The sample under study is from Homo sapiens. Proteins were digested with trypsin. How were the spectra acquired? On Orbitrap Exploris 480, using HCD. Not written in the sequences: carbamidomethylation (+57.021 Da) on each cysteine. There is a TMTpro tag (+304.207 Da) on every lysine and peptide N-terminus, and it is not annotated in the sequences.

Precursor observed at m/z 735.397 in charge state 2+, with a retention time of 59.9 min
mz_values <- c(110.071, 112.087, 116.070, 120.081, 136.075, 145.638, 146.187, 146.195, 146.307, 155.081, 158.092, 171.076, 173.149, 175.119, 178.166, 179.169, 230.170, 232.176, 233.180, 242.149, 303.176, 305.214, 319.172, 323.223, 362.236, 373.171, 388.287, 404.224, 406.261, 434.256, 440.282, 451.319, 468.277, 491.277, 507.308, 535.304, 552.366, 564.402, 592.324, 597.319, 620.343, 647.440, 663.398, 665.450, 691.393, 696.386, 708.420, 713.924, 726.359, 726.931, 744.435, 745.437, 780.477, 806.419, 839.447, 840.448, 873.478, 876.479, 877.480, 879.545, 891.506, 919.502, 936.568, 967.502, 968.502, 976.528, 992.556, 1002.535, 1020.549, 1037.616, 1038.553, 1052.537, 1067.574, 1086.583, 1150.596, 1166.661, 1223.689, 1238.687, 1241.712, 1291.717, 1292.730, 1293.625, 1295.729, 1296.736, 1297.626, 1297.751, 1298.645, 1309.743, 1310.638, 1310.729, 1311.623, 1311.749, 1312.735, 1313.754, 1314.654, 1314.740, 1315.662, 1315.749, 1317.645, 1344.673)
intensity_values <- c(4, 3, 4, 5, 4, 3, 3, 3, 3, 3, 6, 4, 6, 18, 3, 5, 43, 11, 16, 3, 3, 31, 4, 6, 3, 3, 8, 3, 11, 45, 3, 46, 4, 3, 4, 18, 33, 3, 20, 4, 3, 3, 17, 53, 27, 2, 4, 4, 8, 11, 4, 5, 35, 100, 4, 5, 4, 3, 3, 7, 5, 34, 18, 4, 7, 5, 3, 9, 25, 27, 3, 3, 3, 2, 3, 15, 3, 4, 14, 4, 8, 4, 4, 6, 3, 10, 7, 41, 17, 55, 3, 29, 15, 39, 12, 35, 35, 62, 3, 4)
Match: YEELQVTAGR
Probability: 90%
PTMs: only the fixed ones | Elemental formula: C58[13C]7H105N15[15N]2O21 | Bond coverage: 8 of 9
What each peak is:
- 112.087: Imm-R-NH3
- 136.075: Imm-Y
- 158.092: y1-NH3
- 175.119: y1
- 303.176: y3
- 305.214: cleaved tag
- 404.224: y4
- 440.282: a1
- 468.277: b1
- 597.319: b2
- 726.359: b3
- 744.435: y7
- 839.447: b4
- 873.478: y8
- 967.502: b5
- 1150.596: b7-NH3